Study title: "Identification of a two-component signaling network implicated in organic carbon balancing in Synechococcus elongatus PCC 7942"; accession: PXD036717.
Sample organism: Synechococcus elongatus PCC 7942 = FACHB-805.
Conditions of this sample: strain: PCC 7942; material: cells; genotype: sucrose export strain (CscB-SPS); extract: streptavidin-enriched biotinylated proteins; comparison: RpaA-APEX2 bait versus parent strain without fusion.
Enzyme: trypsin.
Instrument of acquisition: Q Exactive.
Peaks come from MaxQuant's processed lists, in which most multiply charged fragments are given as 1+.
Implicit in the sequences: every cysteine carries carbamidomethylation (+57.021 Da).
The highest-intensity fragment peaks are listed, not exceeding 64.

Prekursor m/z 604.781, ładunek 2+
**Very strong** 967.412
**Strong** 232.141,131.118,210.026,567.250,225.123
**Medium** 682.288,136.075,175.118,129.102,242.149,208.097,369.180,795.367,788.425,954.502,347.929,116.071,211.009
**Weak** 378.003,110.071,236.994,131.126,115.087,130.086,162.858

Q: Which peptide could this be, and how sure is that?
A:
#1 LQGDIDYGDGR [99%]

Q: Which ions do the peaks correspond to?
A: immonium Y = 136.075, y1 = 175.118, b2-NH3 = 225.123, y2 = 232.141, b2 = 242.149, y5 = 567.250, y6 = 682.288, y7 = 795.367, y9 = 967.412